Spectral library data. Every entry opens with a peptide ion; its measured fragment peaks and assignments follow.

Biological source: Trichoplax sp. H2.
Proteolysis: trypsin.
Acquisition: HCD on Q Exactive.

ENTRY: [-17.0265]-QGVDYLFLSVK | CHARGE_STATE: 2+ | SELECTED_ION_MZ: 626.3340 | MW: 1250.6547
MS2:
m/z=87.0559 i=18,
m/z=87.1005 i=11,
m/z=96.7538 i=19,
m/z=96.7597 i=23,
m/z=101.0719 i=11 ion=imm Q,
m/z=102.0553 i=10,
m/z=103.0552 i=11,
m/z=110.0716 i=19,
m/z=120.0808 i=100 ion=imm F,
m/z=129.1021 i=67 ion=y1-H2O,
m/z=130.0865 i=16 ion=y1-NH3,
m/z=136.0758 i=82 ion=imm Y,
m/z=139.6687 i=9,
m/z=147.1124 i=65 ion=y1,
m/z=157.1337 i=12,
m/z=159.0905 i=11,
m/z=173.1282 i=17 ion=int. LS-CO,
m/z=175.1187 i=36,
m/z=185.1651 i=15,
m/z=199.1806 i=91,
m/z=200.1383 i=11,
m/z=201.1227 i=32 ion=int. LS,
m/z=227.1745 i=19,
m/z=240.1341 i=50 ion=a3,
m/z=246.1805 i=35 ion=y2,
m/z=251.1012 i=12 ion=b3-NH3,
m/z=258.1073 i=9,
m/z=261.1606 i=14 ion=int. LF,
m/z=268.1288 i=39 ion=b3,
m/z=283.0608 i=8,
m/z=333.2124 i=41 ion=y3,
m/z=337.1484 i=13,
m/z=383.1558 i=94 ion=b4,
m/z=446.2957 i=37 ion=y4,
m/z=450.7093 i=9,
m/z=518.2233 i=18 ion=a5,
m/z=546.2197 i=21 ion=b5,
m/z=593.3695 i=74 ion=y5,
m/z=663.4677 i=10,
m/z=664.3605 i=10,
m/z=706.4420 i=89 ion=y6,
m/z=777.4431 i=15,
m/z=803.4249 i=15,
m/z=825.4240 i=15,
m/z=869.5078 i=14 ion=y7
//
ID confidence: 0.99